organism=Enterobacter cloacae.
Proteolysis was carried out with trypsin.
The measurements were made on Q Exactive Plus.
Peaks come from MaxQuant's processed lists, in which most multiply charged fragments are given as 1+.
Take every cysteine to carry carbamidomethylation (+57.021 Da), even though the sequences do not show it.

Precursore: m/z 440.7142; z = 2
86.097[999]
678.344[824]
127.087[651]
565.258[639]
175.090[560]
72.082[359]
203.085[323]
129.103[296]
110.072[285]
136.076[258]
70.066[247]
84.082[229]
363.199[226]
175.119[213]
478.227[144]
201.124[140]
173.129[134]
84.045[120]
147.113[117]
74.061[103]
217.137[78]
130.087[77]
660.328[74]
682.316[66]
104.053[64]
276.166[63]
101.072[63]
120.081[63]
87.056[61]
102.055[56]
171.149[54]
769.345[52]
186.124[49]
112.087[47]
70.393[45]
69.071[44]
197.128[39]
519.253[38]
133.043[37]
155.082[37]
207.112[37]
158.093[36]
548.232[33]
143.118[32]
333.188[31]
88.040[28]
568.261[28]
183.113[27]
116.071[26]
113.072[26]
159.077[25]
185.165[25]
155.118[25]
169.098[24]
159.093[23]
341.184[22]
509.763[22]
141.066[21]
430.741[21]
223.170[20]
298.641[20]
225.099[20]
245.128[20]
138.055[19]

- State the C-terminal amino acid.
  That is arginine (R).

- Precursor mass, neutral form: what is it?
  Neutral mass: 879.414 Da; formula: (m/z − 1.00728) × 2.

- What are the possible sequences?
  - AMLSDTSR	very high

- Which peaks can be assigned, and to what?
  175.12 y1 | 363.20 y3 | 478.23 y4 | 565.26 y5 | 678.34 y6 | 203.09 b2 | 158.09 y1-NH3 | 245.13 y2-NH3 | 548.23 y5-NH3 | 660.33 y6-H2O | 175.09 a2 | 173.13 int LS-CO | 183.11 int LS-H2O | 201.12 int LS | 74.06 imm. T | 86.10 imm. L/I | 88.04 imm. D | 104.05 imm. M | 112.09 imm. R-NH3